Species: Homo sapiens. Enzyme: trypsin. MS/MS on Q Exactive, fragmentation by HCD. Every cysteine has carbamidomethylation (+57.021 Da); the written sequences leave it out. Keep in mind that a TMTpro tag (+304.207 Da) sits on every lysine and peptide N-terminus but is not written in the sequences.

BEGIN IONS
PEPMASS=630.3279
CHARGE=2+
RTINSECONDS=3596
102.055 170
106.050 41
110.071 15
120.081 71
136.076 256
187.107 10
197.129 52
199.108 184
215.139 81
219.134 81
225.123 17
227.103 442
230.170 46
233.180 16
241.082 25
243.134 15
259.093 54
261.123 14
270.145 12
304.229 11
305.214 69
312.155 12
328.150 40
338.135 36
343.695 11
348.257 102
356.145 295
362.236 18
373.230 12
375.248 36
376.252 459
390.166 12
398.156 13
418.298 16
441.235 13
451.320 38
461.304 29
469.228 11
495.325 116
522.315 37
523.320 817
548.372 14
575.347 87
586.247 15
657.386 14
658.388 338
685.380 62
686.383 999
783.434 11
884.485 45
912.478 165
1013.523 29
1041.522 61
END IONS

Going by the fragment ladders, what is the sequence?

Taking the precursor at m/z 630.3279 with its charge of 2+, we get a neutral mass of 1258.641 Da.

b ladder (N-terminus first), start = proton (1.007):
b1 376.252: +375.245 = A with the terminal +304.21
b2 523.320: +147.068 = F
b3 686.383: +163.063 = Y
b4 783.434: +97.051 = P
b5 912.478: +129.044 = E
b6 1041.522: +129.044 = E
What remains between the final b ion and the whole peptide (MH+, less water)? 200.12 = a gap consistent with L/I + S, or T + V

The steps fix AFYPEE[200.12], where a mass stands for residues that they leave open.

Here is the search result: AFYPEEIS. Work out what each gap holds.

200.12: IS, 200.116 by calculation
The peptide's calculated mass is 1258.641 Da.

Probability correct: 99%
Peaks accounted for: 102.055 = imm(E); 106.050 = y1; 120.081 = imm(F); 136.076 = imm(Y); 199.108 = int(PE-CO); 215.139 = int(EI-CO); 219.134 = y2; 225.123 = int(EI-H2O); 227.103 = int(PE); 241.082 = int(EE-H2O); 243.134 = int(EI); 259.093 = int(EE); 261.123 = int(YP); 305.214 = whole tag; 338.135 = int(PEE-H2O); 348.257 = a1; 356.145 = int(PEE); 376.252 = b1; 390.166 = int(YPE); 469.228 = int(PEEI); 495.325 = a2; 523.320 = b2; 658.388 = a3; 686.383 = b3; 783.434 = b4; 884.485 = a5; 912.478 = b5; 1013.523 = a6; 1041.522 = b6